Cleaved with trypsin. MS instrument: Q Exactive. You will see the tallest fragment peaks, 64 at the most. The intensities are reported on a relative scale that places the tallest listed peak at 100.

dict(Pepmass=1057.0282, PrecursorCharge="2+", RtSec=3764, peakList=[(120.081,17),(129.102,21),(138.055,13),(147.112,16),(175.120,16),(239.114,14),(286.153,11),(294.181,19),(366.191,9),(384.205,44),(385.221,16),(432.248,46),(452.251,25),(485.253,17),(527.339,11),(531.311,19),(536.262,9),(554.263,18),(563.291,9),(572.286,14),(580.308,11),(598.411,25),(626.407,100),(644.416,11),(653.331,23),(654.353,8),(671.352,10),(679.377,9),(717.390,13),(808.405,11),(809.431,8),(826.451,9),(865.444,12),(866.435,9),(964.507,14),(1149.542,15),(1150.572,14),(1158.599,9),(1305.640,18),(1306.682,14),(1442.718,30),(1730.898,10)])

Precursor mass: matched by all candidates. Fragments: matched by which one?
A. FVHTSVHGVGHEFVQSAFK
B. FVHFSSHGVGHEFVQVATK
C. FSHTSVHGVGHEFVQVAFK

The answer is A. Matches among the b and y ions: 17 for A, 3 for B and 2 for C.

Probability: 99%
Assigned peaks: {"Imm-F": 120.08, "y1-H2O+": 129.10, "y1+": 147.11, "internal HT": 239.11, "y2+": 294.18, "b3-H2O+": 366.19, "b3+": 384.21, "y4+": 452.25, "b4+": 485.25, "b5-H2O+": 554.26, "y5-NH3+": 563.29, "b5+": 572.29, "y5+": 580.31, "y12++": 653.33, "b6+": 671.35, "y6+": 679.38, "b7+": 808.41, "y7-NH3+": 809.43, "y7+": 826.45, "b8+": 865.44, "b9+": 964.51, "b11+": 1158.60, "y12+": 1305.64, "y13+": 1442.72}